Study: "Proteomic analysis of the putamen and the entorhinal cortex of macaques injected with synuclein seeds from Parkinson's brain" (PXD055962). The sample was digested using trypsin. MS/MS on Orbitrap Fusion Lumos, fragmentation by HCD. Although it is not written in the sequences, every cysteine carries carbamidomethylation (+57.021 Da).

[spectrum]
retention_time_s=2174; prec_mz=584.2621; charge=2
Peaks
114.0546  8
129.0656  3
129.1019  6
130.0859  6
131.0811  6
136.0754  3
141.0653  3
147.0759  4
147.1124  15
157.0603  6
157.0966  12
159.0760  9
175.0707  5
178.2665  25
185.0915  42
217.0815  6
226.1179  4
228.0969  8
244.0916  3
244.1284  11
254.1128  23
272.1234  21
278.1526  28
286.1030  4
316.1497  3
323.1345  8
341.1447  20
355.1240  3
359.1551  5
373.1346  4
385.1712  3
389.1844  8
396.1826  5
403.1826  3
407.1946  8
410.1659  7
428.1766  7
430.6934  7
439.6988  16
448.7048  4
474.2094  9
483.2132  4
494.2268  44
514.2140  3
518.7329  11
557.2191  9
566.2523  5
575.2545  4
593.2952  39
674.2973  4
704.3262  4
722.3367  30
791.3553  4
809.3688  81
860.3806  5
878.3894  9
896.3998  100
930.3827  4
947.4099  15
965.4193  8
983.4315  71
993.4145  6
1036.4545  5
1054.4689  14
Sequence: [Acetyl]-AASSSEVSEMK (secure)
Calculated mass: 1166.5125 Da
Error: -2.5 ppm
Matched intensity: 85%
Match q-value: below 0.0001
From protein: Proline rich transmembrane protein 2 (PRRT2, A0A096NMJ3)
Protein positions: 2-12
Peak assignments: y8 = 896.40, y7 = 809.37, y9 = 983.43, y4 = 494.23, b2 = 185.09, y5 = 593.30, y6 = 722.34, y2 = 278.15, b3-H2O = 254.11, b3 = 272.12, b4-H2O = 341.14, y8-H2O^2 = 439.70, y1 = 147.11, y10 = 1054.47, a2 = 157.10, y10-H2O^2 = 518.73, a3 = 244.13, b6-H2O = 557.22, y8-H2O = 878.39, internal AS = 159.08, b1 = 114.05, y3-H2O = 389.18, y3 = 407.19, y9-H2O = 965.42, b5-H2O = 428.18, y1-H2O = 129.10, internal SE = 217.08, internal SS-H2O = 157.06, y1-NH3 = 130.09, internal AS-CO = 131.08, internal SS = 175.07, y10-H2O = 1036.45, y7-H2O^2 = 396.18, b4 = 359.16, internal SS-CO = 147.08, y6-H2O = 704.33, prec-H2O^2 = 575.25, y9-H2O^2 = 483.21, b7 = 674.30, y7-H2O = 791.36, y8^2 = 448.70, internal SEV = 316.15, internal SSEV = 403.18, internal AS-H2O = 141.07